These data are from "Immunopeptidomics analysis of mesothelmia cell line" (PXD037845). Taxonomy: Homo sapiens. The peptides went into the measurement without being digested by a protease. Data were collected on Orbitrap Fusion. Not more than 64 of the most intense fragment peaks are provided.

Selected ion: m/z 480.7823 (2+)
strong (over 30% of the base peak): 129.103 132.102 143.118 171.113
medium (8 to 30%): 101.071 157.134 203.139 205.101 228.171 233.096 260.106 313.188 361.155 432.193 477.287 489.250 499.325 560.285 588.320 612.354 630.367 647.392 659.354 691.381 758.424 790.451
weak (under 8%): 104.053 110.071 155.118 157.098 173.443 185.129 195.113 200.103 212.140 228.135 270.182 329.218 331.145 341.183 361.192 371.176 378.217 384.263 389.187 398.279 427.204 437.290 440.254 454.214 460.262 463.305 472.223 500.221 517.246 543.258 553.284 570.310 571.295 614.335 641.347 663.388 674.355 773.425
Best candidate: AVVKTMQAL
Confidence in the match: 99%
Next best: none
PTMs: none
Mass error: +2.8 ppm
Matched intensity: 66%
Bonds covered: 7 of 8
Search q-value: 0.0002
Taxon: Homo sapiens
Stretches of unproven order: A1-V2
Assignments:
- imm. Q, 101.07
- imm. M, 104.05
- y1, 132.10
- a2, 143.12
- b2, 171.11
- y2-18, 185.13
- QA internal, 200.10
- y2, 203.14
- TM-28 internal, 205.10
- VK internal, 228.17
- TM internal, 233.10
- MQ internal, 260.11
- b3, 270.18
- y3-18, 313.19
- VKT internal, 329.22
- MQA internal, 331.15
- TMQ internal, 361.16
- KTM internal, 361.19
- b4, 398.28
- TMQA internal, 432.19
- VKTM internal, 460.26
- KTMQ internal, 489.25
- b5, 499.33
- b6-18, 612.35
- b6, 630.37
- y6-17, 674.36
- y6, 691.38
- b7, 758.42
- y7-17, 773.43
- y7, 790.45